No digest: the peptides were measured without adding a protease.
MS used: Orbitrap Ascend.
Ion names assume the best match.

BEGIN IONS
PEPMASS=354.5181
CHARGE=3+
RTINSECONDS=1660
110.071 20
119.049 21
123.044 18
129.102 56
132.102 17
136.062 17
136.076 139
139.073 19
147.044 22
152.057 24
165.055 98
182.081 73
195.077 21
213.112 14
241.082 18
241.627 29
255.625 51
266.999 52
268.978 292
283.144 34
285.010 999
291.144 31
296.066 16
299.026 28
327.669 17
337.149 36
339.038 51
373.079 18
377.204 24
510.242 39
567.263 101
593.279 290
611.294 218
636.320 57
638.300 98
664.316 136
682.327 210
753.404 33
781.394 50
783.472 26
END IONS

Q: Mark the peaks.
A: b(5)-H2O = 593.279, b(5) = 611.294, b(6) = 682.327, imm(Y) = 136.076, b(6)-H2O = 664.316, y(1) = 182.081, b(4)²⁺ = 255.625, b(7) = 781.394, b(4) = 510.242, a(7) = 753.404, imm(H) = 110.071

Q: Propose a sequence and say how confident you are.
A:
#1 RESHTAVVY, 99%

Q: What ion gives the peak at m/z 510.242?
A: m/z 510.242 corresponds to b(4), i.e. the first 4 residues (RESH), charge 1+.

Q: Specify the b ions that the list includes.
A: b4, b5, b6 and b7.